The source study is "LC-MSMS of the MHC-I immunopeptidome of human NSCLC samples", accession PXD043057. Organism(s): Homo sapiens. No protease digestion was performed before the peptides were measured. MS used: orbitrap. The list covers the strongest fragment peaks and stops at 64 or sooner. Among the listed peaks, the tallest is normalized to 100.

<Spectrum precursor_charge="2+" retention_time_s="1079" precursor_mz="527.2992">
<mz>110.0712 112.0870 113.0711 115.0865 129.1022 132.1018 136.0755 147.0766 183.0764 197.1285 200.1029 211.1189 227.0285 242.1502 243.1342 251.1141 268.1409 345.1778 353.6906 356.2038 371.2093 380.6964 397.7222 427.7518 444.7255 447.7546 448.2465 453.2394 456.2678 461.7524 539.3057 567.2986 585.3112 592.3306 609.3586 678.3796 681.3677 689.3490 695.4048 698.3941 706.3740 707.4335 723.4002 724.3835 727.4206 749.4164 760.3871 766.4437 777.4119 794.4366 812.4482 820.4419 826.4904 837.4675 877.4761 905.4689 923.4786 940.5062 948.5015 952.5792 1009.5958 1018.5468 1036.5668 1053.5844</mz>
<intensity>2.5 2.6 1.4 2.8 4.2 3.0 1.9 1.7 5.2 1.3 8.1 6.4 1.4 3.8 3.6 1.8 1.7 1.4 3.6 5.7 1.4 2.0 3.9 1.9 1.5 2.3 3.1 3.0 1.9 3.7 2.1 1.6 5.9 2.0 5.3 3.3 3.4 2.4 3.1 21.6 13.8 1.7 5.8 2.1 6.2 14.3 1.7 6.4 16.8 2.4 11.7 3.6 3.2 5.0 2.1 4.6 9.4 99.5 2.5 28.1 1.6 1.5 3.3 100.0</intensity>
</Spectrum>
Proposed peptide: AQRPRNAQL [99%]
Modifications: none
Calculated monoisotopic mass: 1052.5839 Da
Source protein: Methionine adenosyltransferase 2 subunit beta (MAT2B, Q9NZL9)
Organism: Homo sapiens
Measured neutral mass: 1052.584 Da
Assignments:
imm R-NH3	112.0870
y1	132.1018
b2-NH3	183.0764
b2	200.1029
y2-H2O	242.1502
y2-NH3	243.1342
b6-NH3++	353.6906
b3	356.2038
b7++	397.7222
y7++	427.7518
b8-NH3++	453.2394
b8++	461.7524
internal-PRNAQ	567.2986
b5-NH3	592.3306
b5	609.3586
y6-NH3	681.3677
a6	695.4048
y6	698.3941
b6-NH3	706.3740
b6	723.4002
a7	766.4437
b7-NH3	777.4119
b7	794.4366
y7-NH3	837.4675
b8-NH3	905.4689
p	1053.5844